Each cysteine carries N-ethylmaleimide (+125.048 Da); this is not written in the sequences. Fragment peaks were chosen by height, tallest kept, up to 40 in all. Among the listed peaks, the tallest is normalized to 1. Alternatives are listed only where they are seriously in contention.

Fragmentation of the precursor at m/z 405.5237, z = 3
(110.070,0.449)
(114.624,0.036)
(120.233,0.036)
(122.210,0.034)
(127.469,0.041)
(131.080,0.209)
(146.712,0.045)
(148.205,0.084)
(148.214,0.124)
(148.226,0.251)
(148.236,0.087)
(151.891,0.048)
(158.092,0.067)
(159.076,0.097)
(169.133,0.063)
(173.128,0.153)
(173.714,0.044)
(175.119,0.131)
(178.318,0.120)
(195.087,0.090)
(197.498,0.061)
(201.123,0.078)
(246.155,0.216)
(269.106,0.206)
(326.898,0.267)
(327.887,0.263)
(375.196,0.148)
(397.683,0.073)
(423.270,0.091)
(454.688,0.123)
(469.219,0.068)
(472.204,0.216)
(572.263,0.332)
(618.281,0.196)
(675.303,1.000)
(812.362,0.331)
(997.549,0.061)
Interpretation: ASLMHGGADEAR
Posterior probability: 99%
Alternatives: none
Modified residues: none
Molecular formula: C48H79N17O18S
Calculated monoisotopic mass: 1213.5510 Da
Mass error: -1.4 ppm
Matched intensity: 68%
Bond coverage: 9 of 11
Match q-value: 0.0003
Protein's organism: Rhodotorula toruloides
Explained peaks:
675.303: y7
110.070: immonium H
572.263: y11^2
812.362: y8
246.155: y2
472.204: y9^2
131.080: a2
269.106: int. MH
618.281: y6
173.128: int. SL-CO
375.196: y3
175.119: y1
159.076: b2
195.087: int. HG
201.123: int. SL
397.683: y8-H2O^2
469.219: int. SLMH
158.092: y1-NH3

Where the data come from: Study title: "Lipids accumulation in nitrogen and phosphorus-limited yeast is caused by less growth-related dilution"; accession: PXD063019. The study covers Yarrowia lipolytica and Rhodotorula toruloides. Digested with trypsin. Fragmented using HCD.